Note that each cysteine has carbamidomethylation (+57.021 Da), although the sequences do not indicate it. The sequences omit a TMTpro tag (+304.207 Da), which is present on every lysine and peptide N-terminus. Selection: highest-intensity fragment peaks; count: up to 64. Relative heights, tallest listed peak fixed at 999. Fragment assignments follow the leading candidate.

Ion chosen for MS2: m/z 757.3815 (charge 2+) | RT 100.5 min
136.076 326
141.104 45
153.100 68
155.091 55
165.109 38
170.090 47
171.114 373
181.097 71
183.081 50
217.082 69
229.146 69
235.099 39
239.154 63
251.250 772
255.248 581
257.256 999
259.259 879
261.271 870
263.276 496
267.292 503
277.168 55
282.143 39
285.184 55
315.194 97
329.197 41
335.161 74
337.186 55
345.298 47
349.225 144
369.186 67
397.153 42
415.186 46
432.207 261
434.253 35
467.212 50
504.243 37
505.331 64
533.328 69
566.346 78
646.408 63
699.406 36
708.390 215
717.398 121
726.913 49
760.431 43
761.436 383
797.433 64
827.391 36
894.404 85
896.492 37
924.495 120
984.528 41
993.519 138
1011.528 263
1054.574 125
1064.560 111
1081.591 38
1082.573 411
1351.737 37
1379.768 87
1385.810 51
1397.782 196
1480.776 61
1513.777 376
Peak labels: 335.161 -> y3 +TTN, 432.207 -> y4 +P, 434.253 -> b1 +E, 533.328 -> b2 +V, 646.408 -> b3 +L, 761.436 -> b4 +D, 924.495 -> b5 +Y, 1011.528 -> b6 +S, 1082.573 -> b7 +A, 217.082 -> y2-NH3, 415.186 -> y4-NH3, 993.519 -> b6-H2O, 1064.560 -> b7-H2O, 505.331 -> a2, 1054.574 -> a7, 1513.777 -> precursor, 136.076 -> Y immonium
Rank 1: EVLDYSAPTTN
Conf.: 0.90
PTMs: only the fixed ones
Precursor mass error: -9.8 ppm
Cleavages seen: 8 of 10
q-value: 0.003
Cleavage: one end was not made by the enzyme

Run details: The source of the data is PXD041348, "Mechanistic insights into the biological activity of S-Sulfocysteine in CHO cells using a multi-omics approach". The sample analysed here came from Cricetulus griseus. Recorded for this sample: run type: fraction series; strain: CHO-K1 GS; material: cells; extract: tryptic peptides, high pH reversed-phase fraction; fraction: fraction 1. Digestion of the proteins employed trypsin. Mass spectrometer: timsTOF Pro.